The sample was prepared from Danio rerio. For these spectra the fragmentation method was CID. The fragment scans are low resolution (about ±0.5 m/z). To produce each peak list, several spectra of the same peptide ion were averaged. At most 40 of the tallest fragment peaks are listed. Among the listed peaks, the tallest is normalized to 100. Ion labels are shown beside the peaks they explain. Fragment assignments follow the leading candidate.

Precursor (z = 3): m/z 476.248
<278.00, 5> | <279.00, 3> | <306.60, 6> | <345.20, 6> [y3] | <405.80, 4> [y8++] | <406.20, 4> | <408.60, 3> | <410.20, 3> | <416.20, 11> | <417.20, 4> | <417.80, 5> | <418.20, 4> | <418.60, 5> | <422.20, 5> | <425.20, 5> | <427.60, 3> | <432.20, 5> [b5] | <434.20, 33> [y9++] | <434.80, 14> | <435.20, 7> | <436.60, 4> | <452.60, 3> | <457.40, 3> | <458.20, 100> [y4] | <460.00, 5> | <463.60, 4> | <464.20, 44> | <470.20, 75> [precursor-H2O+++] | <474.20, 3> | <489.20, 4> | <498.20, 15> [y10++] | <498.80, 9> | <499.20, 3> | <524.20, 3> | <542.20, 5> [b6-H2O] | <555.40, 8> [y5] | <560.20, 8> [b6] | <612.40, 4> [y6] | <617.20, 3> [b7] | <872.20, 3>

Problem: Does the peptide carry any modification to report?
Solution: No reportable modification.

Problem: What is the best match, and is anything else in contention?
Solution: GSTGEQGPTGPLGLR (confidence 99%)

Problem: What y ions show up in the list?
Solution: y3, y4, y5, y6, y8, y9 and y10.

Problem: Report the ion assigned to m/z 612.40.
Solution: m/z: 612.40 | Ion: y6 | Description: the last 6 residues (GPLGLR), charge 1+

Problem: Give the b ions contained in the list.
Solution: b5, b6 and b7.

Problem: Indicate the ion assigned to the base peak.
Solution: Peak m/z 458.20 -> y4: the last 4 residues (LGLR), charge 1+.